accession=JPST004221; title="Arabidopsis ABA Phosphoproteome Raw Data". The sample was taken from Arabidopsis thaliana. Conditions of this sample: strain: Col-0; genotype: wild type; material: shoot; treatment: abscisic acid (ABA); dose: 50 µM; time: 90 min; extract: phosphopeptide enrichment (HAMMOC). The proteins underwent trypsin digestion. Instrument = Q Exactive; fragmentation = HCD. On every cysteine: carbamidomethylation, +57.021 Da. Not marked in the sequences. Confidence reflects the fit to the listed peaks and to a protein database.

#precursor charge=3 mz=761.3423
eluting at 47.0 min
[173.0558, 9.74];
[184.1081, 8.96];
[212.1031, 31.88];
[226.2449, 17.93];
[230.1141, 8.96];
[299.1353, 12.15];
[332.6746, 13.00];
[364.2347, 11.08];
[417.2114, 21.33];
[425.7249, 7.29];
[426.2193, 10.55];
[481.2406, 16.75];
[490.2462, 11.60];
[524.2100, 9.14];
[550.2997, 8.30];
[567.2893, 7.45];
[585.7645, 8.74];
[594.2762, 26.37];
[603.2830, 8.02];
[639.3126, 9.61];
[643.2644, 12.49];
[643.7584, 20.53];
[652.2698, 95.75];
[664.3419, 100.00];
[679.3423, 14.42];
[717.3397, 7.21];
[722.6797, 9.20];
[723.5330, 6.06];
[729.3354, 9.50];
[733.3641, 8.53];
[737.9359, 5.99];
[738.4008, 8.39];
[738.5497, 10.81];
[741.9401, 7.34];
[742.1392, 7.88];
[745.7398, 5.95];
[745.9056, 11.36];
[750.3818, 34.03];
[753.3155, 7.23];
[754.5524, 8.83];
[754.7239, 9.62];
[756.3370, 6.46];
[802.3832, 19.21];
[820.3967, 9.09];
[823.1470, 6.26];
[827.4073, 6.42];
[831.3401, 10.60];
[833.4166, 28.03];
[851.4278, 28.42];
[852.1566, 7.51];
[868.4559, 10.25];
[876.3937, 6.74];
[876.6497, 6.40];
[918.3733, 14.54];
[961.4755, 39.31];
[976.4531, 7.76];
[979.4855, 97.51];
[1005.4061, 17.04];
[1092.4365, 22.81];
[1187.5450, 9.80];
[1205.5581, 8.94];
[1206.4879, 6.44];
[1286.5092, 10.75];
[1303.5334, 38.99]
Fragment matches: internal-PN-CO 184.1081, internal-PN 212.1031, internal-TQ 230.1141, internal-PNS 299.1353, y6^2+ 332.6746, b3 364.2347, b8-H2O^2+ 417.2114, b8^2+ 426.2193, b9-H2O^2+ 481.2406, b9^2+ 490.2462, b5 550.2997, y5 567.2893, y12-H3PO4^2+ 603.2830, b12^2+ 639.3126, y12-H2O^2+ 643.2644, y12-NH3^2+ 643.7584, y12^2+ 652.2698, y6 664.3419, b6 679.3423, b14-H2O^2+ 717.3397, y7-H3PO4 733.3641, b7 750.3818, y8-H3PO4 820.3967, y7 831.3401, b8-H2O 833.4166, b8 851.4278, y8 918.3733, b9-H2O 961.4755, b9 979.4855, y9 1005.4061, y10 1092.4365, y12-H3PO4 1205.5581, y11 1206.4879, y12-NH3 1286.5092, y12 1303.5334
Interpretation: LLHGEEATQPNSSSS[Phospho]PPNSHL
Estimated probability: 95%
PTMs: phosphorylation on S15
Elemental formula: C92H145N28O38P
Monoisotopic mass: 2281.0012 Da
Precursor error: +1.7 ppm
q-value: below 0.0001
Residues whose order the peaks leave open: L1-H3, G4-E5, P17-L21